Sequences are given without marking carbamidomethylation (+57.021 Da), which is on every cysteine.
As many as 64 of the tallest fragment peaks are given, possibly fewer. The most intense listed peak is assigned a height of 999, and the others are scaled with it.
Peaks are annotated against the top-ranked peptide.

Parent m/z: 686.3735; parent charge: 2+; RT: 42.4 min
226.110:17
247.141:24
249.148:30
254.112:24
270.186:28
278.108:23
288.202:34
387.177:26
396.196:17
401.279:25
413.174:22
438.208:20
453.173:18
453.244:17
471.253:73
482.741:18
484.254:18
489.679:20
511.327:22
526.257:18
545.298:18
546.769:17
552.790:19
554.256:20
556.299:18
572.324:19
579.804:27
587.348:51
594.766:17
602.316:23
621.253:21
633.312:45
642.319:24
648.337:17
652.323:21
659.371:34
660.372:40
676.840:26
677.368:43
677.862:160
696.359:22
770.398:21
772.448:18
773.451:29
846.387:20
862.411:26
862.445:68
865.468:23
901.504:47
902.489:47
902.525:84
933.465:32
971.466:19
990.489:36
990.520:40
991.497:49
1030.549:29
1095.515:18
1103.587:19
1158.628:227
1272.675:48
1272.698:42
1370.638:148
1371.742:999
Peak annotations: 288.202 y2 +LR, 401.279 y3 +L, 659.371 y5 +EE, 772.448 y6 +I, 901.504 y7 +E, 1030.549 y8 +E, 1158.628 y9 +K, 1272.675 y10 +N, 471.253 b4, 971.466 b8, 453.244 b4-18, 696.359 b6-17, 677.368 precursor-18^2+, 677.862 precursor-17^2+, 1371.742 precursor
Ranking:
* VNKEEIEELLR, 99%
Mods: none | Formula: C59H102N16O21 | Mass error: -5.9 ppm | Intensity explained: 55% | Backbone bonds with an ion: 8 of 10 | Cleavage: one end was not made by the enzyme | Order not fixed by the main ion series: L10-R11

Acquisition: Cleavage enzyme: trypsin.